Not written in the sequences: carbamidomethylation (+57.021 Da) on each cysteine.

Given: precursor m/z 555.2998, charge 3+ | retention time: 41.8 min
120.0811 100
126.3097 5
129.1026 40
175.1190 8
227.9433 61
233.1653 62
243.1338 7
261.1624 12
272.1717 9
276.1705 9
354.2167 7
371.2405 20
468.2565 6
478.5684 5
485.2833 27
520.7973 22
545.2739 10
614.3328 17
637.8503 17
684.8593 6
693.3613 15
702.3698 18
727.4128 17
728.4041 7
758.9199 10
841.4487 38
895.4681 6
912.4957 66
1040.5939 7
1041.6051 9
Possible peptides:
- FLESFKANLENPVR: 99%
PTMs: none
Molecular formula: C76H118N20O22
Calculated mass: 1662.8730 Da
Error: +2.8 ppm
Backbone bonds with an ion: 11 of 13
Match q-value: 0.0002
Measured neutral mass: 1662.878 Da
Order taken from the database: S4-F5, P12-V13
Fragment assignments: {"175.1190": "y1 +R", "371.2405": "y3 +PV", "485.2833": "y4 +N", "614.3328": "y5 +E", "727.4128": "y6 +L", "841.4487": "y7 +N", "912.4957": "y8 +A", "1040.5939": "y9 +K", "520.7973": "y9++", "637.8503": "y11++ +SF", "702.3698": "y12++ +E", "758.9199": "y13++ +L", "261.1624": "b2 +FL", "354.2167": "y3-NH3", "468.2565": "y4-NH3", "895.4681": "y8-NH3", "693.3613": "y12-H2O++", "233.1653": "a2", "243.1338": "int(LE)", "276.1705": "int(FK)", "120.0811": "imm F", "1041.6051": "y9 isotope"}

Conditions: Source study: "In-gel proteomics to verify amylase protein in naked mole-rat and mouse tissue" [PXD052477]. Species in the dataset: Mus musculus and Heterocephalus glaber. Sample details: extract: in-gel tryptic digest. Digest: trypsin. The mass spectrometer used was Orbitrap Exploris 480, with HCD as the fragmentation method.